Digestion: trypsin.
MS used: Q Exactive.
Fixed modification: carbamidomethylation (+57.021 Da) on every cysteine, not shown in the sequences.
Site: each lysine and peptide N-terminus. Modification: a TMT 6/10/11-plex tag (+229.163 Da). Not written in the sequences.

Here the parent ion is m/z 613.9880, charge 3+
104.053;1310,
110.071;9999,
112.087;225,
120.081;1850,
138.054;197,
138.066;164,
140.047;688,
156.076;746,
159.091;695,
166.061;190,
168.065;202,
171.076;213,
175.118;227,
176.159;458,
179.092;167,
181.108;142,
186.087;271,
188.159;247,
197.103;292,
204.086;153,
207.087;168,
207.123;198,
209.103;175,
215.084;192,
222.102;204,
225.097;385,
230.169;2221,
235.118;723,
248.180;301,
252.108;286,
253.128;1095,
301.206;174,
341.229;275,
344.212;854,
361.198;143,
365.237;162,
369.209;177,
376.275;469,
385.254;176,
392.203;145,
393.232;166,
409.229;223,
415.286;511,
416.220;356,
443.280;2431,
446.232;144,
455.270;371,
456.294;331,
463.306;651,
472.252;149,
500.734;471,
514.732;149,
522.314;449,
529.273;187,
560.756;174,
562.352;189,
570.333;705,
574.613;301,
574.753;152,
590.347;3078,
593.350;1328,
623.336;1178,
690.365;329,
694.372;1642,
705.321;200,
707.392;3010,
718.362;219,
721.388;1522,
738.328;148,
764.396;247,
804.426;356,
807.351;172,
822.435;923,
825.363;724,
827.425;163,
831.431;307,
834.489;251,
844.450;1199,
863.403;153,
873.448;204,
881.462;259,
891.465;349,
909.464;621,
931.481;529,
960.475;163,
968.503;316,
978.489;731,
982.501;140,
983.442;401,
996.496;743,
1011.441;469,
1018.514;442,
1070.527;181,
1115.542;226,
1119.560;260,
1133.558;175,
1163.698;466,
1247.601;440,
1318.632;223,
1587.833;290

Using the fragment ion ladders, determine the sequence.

The precursor's neutral mass is 1838.942 Da, given m/z 613.9880 and charge 3+.

The y series goes from the C-terminus, and its starting value is water plus a proton (19.018):
y1 156.076: +137.058 = H
y2 253.128: +97.052 = P
y3 409.229: +156.101 = R
y4 522.314: +113.085 = L/I
y5 593.350: +71.036 = A
y6 707.392: +114.042 = N
y7 844.450: +137.058 = H
y8 931.481: +87.031 = S
y9 1018.514: +87.033 = S
y10 1119.560: +101.046 = T
Interval from the last y ion to the full peptide (MH+): 720.39 = an unread stretch

Start at 1.007 (a proton) and follow the b series from the N-terminus:
b1 344.212: +343.205 = N with the terminal +229.16
b2 443.280: +99.068 = V
b3 590.347: +147.067 = F
b4 721.388: +131.041 = M
b5 822.435: +101.047 = T
b6 909.464: +87.029 = S
b7 996.496: +87.032 = S
b8 1133.558: +137.062 = H
b9 1247.601: +114.043 = N
b10 1318.632: +71.031 = A
b12 1587.833: +269.201 = perhaps L/I + R (order unknown)
Step from the last b ion to MH+ less water: 234.11 = perhaps A + Y, or F + S, or H + P (order unknown)

Record: peptide NVFMTSSHNALRPH, matched; mass 1838.941 Da, calculated. These steps cannot tell L from I.

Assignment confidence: secure
Ions assigned:
| m/z | ion |
|---|---|
| 156.076 | y1 |
| 253.128 | y2 |
| 409.229 | y3 |
| 522.314 | y4 |
| 593.350 | y5 |
| 707.392 | y6 |
| 844.450 | y7 |
| 931.481 | y8 |
| 1018.514 | y9 |
| 1119.560 | y10 |
| 344.212 | b1 |
| 443.280 | b2 |
| 590.347 | b3 |
| 721.388 | b4 |
| 822.435 | b5 |
| 909.464 | b6 |
| 996.496 | b7 |
| 1133.558 | b8 |
| 1247.601 | b9 |
| 1318.632 | b10 |
| 1587.833 | b12 |
| 138.066 | y1-H2O |
| 235.118 | y2-H2O |
| 392.203 | y3-NH3 |
| 690.365 | y6-NH3 |
| 827.425 | y7-NH3 |
| 804.426 | b5-H2O |
| 978.489 | b7-H2O |
| 1115.542 | b8-H2O |
| 415.286 | a2 |
| 562.352 | a3 |
| 968.503 | a7 |
| 186.087 | internal NA |
| 197.103 | internal SH-CO |
| 207.087 | internal SH-H2O |
| 225.097 | internal SH |
| 252.108 | internal HN |
| 341.229 | internal ALR |
| 455.270 | internal NALR |
| 104.053 | imm M |
| 110.071 | imm H |
| 112.087 | imm R-NH3 |
| 120.081 | imm F |
| 230.169 | cleaved tag |